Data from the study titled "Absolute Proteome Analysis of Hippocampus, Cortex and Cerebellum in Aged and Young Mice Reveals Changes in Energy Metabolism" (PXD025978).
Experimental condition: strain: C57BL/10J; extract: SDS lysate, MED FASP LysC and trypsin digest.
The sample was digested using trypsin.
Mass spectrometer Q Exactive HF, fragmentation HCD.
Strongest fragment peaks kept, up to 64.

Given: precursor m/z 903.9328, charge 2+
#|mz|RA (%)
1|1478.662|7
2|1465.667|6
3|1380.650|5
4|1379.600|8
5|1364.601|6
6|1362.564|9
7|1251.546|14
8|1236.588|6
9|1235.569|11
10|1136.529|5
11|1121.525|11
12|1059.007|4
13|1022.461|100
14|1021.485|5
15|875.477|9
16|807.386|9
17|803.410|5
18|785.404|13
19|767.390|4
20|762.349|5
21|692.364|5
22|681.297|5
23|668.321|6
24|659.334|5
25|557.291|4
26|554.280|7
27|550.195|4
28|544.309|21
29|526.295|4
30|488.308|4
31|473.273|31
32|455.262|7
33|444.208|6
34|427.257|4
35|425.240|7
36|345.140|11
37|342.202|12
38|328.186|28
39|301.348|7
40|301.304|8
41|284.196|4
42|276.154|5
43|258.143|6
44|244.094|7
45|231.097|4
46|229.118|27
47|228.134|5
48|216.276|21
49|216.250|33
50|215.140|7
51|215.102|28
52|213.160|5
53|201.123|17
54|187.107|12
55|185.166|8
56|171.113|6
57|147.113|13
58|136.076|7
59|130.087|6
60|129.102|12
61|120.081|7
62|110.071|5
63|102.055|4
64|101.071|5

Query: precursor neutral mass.
1805.851 Da, calculated as (m/z − 1.00728) × 2.

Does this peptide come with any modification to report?
No reportable modification.

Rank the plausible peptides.
DLLTENVPYCDAPTQK
Conf.: almost certain

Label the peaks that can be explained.
y9 at 1022.461 | y4 at 473.273 | b2 at 229.118 | y5 at 544.309 | a2 at 201.123 | y1 at 147.113 | b7 at 785.404 | y1-H2O at 129.102 | b3 at 342.202 | y11 at 1235.569 | int TEN at 345.140 | y10 at 1121.525 | Imm-Y at 136.076 | b4-H2O at 425.240 | int LT at 215.140 | y4-H2O at 455.262 | int EN at 244.094 | b5-H2O at 554.280 | b6-H2O at 668.321 | y12 at 1364.601 | int TENV at 444.208 | y1-NH3 at 130.087 | y2-NH3 at 258.143 | y13 at 1465.667 | y7 at 762.349 | y6 at 659.334 | Imm-Q at 101.071 | int PYCDA at 550.195 | int TE at 231.097 | y5-H2O at 526.295 | Imm-E at 102.055 | b7-H2O at 767.390

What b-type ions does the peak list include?
b2, b3 and b7.